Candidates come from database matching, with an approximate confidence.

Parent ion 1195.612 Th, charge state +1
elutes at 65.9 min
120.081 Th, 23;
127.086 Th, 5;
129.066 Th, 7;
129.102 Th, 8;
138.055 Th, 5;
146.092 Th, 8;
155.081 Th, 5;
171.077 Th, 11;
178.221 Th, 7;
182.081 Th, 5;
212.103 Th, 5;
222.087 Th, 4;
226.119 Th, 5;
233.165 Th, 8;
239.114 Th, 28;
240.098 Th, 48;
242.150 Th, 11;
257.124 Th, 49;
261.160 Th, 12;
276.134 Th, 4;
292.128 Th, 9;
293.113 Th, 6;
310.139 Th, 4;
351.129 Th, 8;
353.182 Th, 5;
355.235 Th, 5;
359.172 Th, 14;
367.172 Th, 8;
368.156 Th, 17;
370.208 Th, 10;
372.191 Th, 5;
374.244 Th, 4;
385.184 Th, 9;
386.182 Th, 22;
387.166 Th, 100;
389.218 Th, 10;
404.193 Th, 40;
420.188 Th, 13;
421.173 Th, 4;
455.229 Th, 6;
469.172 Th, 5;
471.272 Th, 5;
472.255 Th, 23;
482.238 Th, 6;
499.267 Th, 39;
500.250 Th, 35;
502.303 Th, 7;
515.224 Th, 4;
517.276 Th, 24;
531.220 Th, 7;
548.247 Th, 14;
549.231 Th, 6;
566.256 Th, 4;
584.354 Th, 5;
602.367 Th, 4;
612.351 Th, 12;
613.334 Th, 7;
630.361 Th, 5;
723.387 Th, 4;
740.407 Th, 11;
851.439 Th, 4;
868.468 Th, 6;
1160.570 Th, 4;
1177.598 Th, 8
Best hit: QQFLIQQQY (prob. 0.99)
PTMs: none
Calculated monoisotopic mass: 1194.6033 Da
Bond coverage: 6 of 8
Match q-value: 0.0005
Protein match: GRB10-interacting GYF protein 2 (GIGYF2, Q6Y7W6)
Order not fixed by the main ion series: none
Annotated peaks:
120.081: imm(F)
182.081: y1
257.124: b2
292.128: y2-H2O
310.139: y2
355.235: int. LIQ
370.208: int. IQQ
374.244: int. FLI
385.184: int. QQQ
389.218: int. QFL
404.193: b3
420.188: y3-H2O
499.267: b4-H2O
500.250: b4-NH3
502.303: int. QFLI
517.276: b4
548.247: y4-H2O
549.231: y4-NH3
566.256: y4
602.367: a5
612.351: b5-H2O
613.334: b5-NH3
630.361: b5
740.407: b6-H2O
868.468: b7-H2O
1177.598: precursor-H2O

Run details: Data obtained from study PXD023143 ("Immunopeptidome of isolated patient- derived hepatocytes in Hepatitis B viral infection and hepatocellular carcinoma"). The biological source of the sample is Homo sapiens. Experimental condition: extract: HLA-I bound peptides (immunoprecipitation). No protease was added before measurement. The mass spectrometer used was Orbitrap Fusion Lumos, with HCD as the fragmentation method.